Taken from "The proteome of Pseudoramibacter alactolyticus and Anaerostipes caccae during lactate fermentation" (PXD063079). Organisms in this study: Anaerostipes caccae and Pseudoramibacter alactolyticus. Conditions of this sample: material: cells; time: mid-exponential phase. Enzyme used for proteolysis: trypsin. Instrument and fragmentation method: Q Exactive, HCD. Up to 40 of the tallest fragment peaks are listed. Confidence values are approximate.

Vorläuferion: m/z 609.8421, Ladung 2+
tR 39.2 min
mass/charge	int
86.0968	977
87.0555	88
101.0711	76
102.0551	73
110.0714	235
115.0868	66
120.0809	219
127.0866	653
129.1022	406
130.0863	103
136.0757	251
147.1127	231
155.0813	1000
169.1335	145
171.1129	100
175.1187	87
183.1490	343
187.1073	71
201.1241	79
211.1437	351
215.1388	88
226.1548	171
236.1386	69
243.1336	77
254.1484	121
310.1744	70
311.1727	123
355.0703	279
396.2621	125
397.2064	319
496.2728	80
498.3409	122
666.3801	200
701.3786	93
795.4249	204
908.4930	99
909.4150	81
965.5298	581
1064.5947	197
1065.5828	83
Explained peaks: 147.1127 -> y1 +K; 310.1744 -> y2 +Y; 397.2064 -> y3 +S; 496.2728 -> y4 +V; 666.3801 -> y6 +GL; 795.4249 -> y7 +E; 908.4930 -> y8 +L; 965.5298 -> y9 +G; 1064.5947 -> y10 +V; 155.0813 -> b2 +GP; 254.1484 -> b3 +V; 311.1727 -> b4 +G; 129.1022 -> y1-H2O; 130.0863 -> y1-NH3; 236.1386 -> b3-H2O; 127.0866 -> a2; 226.1548 -> a3; 171.1129 -> int GL; 187.1073 -> int VS; 215.1388 -> int LE-CO; 243.1336 -> int LE; 86.0968 -> immonium L/I; 102.0551 -> immonium E; 136.0757 -> immonium Y
Best candidate: GPVGLEGLVSYK
Est. probability: 99%
Modified residues: none; Elemental formula: C56H91N13O17; Calculated monoisotopic mass: 1217.6656 Da; Mass error: +3.3 ppm; Matched intensity: 72%; Bonds covered: 9 of 11; Source protein: Gamma-glutamyl phosphate reductase (proA, E6MEM2); Protein positions: 392-403; Neutral mass: 1217.670 Da